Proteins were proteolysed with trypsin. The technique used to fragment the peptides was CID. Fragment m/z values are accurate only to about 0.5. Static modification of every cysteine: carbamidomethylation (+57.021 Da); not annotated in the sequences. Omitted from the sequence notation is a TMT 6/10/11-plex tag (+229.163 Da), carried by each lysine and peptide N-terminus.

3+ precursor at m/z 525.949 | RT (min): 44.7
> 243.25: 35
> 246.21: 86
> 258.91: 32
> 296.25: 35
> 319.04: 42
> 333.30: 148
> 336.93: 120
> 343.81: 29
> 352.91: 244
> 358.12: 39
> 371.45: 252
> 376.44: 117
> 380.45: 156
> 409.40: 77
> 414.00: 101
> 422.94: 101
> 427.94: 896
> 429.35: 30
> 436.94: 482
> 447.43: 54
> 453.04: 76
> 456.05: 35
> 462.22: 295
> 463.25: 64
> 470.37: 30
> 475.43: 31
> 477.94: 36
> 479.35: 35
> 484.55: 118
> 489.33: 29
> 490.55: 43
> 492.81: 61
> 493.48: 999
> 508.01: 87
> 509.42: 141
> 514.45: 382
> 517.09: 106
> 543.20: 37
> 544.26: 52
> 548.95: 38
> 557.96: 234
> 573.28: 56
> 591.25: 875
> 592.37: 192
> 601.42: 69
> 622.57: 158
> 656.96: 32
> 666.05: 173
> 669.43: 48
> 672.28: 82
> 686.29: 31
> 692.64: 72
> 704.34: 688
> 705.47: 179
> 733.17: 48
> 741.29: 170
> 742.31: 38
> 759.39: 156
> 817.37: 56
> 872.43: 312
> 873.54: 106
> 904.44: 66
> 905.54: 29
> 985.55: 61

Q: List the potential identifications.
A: {"QWQSLIEESAR": "near certain"}

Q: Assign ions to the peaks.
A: 493.48 -> b6++ | 427.94 -> b5-H2O++ | 591.25 -> y5 | 704.34 -> y6 | 436.94 -> b5++ | 872.43 -> b5 | 462.22 -> y4 | 352.91 -> y6++ | 557.96 -> b7++ | 592.37 -> y5 13C | 705.47 -> y6 13C | 666.05 -> b9++ | 741.29 -> b4-H2O | 622.57 -> b8++ | 759.39 -> b4 | 333.30 -> y3 | 484.55 -> b6-H2O++ | 517.09 -> y9++ | 873.54 -> b5 13C | 246.21 -> y2 | 672.28 -> b3 | 409.40 -> y7++ | 904.44 -> y8 | 463.25 -> y4 13C | 985.55 -> b6 | 817.37 -> y7 | 573.28 -> y5-H2O | 544.26 -> b2 | 358.12 -> b1 | 296.25 -> y5++ | 686.29 -> y6-H2O | 905.54 -> y8 13C

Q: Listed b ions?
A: b1, b2, b3, b4, b5, b6, b7, b8 and b9.